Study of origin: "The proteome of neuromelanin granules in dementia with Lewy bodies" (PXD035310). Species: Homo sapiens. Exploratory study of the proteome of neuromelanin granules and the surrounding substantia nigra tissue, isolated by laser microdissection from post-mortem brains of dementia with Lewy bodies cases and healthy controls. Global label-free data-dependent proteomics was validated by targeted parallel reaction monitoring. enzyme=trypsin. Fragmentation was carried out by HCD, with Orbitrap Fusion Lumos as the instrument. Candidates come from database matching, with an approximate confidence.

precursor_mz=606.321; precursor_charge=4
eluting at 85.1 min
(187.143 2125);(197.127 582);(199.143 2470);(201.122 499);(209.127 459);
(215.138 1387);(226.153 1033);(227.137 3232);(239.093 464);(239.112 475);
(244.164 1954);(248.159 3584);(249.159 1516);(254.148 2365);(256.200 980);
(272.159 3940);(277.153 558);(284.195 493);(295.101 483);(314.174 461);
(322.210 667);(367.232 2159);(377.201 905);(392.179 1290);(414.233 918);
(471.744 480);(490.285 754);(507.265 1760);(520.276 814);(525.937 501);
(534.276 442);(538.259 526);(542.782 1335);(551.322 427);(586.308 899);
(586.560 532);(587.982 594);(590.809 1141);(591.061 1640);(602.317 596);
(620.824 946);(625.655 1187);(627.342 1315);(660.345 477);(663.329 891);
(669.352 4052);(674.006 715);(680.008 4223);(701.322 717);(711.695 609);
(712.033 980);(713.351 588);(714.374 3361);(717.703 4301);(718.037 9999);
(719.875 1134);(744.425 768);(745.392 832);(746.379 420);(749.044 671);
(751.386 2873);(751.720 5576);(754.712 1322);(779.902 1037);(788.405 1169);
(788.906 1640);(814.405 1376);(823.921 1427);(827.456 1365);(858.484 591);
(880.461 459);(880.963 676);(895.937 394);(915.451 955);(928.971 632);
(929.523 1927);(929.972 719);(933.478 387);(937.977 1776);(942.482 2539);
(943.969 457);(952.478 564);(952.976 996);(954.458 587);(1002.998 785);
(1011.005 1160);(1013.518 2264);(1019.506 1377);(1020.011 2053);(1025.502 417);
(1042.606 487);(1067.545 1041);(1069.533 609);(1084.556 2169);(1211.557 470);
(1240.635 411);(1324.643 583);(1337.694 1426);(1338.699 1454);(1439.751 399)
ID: (cam)-LTLYDIAHTPGVAADLSHIETK
Est. probability: 50%
Observed mass: 2421.255 Da
Ion assignments:
- 187.143: int(TL-CO)
- 197.127: int(TL-H2O)
- 201.122: int(LS)
- 215.138: int(TL)
- 239.112: int(HT)
- 244.164: a2
- 248.159: y2
- 249.159: int(LY-CO)
- 254.148: b2-H2O
- 272.159: b2
- 277.153: int(LY)
- 314.174: y5²⁺
- 367.232: b3-H2O
- 377.201: y3
- 392.179: int(LYD)
- 414.233: y7²⁺
- 471.744: y8²⁺
- 490.285: y4
- 507.265: y9²⁺
- 525.937: y15³⁺
- 534.276: b9-H2O²⁺
- 542.782: y10²⁺
- 620.824: y12²⁺
- 625.655: y18³⁺
- 627.342: y5
- 660.345: y13-H2O²⁺
- 663.329: b5
- 669.352: y13²⁺
- 680.008: y19³⁺
- 714.374: y6
- 717.703: y20³⁺
- 718.037: y20³⁺ M+1
- 719.875: y14²⁺
- 751.386: y21³⁺
- 751.720: y21³⁺ M+1
- 788.405: y15²⁺
- 788.906: y15²⁺ M+1
- 823.921: y16²⁺
- 827.456: y7
- 880.461: y17²⁺
- 880.963: y17²⁺ M+1
- 928.971: y18-H2O²⁺
- 937.977: y18²⁺
- 942.482: y8
- 1013.518: y9
- 1019.506: y19²⁺
- 1020.011: y19²⁺ M+1
- 1067.545: b9-H2O
- 1084.556: y10
- 1240.635: y12
- 1337.694: y13
- 1338.699: b12